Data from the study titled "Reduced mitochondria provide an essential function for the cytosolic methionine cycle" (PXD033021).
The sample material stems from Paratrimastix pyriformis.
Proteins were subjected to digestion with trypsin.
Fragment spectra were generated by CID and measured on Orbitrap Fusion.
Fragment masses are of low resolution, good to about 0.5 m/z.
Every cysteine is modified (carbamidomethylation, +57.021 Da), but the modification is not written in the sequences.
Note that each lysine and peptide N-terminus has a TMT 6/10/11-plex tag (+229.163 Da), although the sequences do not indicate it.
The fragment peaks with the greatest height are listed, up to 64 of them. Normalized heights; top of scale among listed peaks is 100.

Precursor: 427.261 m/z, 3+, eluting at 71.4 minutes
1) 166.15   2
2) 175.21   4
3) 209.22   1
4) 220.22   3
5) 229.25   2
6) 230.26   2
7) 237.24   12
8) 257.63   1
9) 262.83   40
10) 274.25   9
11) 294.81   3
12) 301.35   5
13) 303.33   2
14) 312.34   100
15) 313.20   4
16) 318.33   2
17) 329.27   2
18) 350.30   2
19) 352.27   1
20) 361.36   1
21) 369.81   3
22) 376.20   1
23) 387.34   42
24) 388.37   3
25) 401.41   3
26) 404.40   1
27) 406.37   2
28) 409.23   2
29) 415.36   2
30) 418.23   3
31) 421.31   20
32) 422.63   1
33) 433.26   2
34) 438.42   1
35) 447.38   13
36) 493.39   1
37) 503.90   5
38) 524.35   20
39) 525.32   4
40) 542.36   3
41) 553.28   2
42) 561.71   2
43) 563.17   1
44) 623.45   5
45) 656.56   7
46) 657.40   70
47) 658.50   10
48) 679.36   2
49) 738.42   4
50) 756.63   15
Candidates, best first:
1) AQIDVHLVR: 99%
Mods: only the fixed ones
Molecular formula: C54[13C]4H99N16[15N]O15
Calculated mass: 1278.7611 Da
Bond coverage: 7 of 8
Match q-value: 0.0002
Taxon: Paratrimastix pyriformis
Order not fixed by the main ion series: Q2-I3
Assignments: 175.21 [y1], 274.25 [y2], 387.34 [y3], 524.35 [y4], 262.83 [y4^2], 623.45 [y5], 312.34 [y5^2], 301.35 [b1], 542.36 [b3], 657.40 [b4], 756.63 [b5], 447.38 [b6^2], 503.90 [b7^2], 553.28 [b8^2], 401.41 [a2], 421.31 [parent-H2O^3], 388.37 [y3 iso1], 658.50 [b4 iso1]